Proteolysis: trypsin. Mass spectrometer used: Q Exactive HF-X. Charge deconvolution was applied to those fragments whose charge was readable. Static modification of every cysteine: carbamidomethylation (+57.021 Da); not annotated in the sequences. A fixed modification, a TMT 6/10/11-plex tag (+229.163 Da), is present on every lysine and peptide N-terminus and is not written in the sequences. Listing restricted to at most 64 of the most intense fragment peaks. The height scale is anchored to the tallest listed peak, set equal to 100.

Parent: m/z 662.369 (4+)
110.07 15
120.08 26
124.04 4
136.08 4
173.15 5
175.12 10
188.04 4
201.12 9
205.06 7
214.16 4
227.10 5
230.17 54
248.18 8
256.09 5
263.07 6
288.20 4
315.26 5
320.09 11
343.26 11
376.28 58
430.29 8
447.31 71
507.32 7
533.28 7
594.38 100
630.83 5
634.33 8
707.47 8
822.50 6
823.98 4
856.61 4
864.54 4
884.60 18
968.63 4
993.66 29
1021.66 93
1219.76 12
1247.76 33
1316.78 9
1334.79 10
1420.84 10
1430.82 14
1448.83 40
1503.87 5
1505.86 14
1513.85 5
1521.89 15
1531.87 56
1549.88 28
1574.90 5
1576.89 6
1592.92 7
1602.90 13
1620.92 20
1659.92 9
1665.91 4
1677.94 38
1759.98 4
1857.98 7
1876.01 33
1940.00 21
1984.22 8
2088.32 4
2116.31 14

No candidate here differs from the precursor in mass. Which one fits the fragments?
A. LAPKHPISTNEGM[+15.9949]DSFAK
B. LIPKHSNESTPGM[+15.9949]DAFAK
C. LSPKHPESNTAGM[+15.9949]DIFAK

Which one? C, LSPKHPESNTAGM[+15.9949]DIFAK.

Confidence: 99%
Labelled peaks: y3 594.38, b5 1021.66, y2 447.31, y1 376.28, b10-H2O 1531.87, intact tag 230.17, b9 1448.83, b12 1677.94, b7 1247.76, b14-CH4SO 1876.01, a5 993.66, b10 1549.88, immonium F 120.08, b14 1940.00, b11 1620.92, b4 884.60, immonium H 110.07, a10 1521.89, b9-H2O 1430.82, b11-H2O 1602.90, a7 1219.76, internal GM[+15.9949]D 320.09, b1 343.26, b8 1334.79, a9 1420.84, b12-H2O 1659.92, b8-H2O 1316.78, b2 430.29, y4 707.47, internal GM[+15.9949] 205.06, a11 1592.92, y5 822.50, internal M[+15.9949]D 263.07, internal PE 227.10, a1 315.26, a4 856.61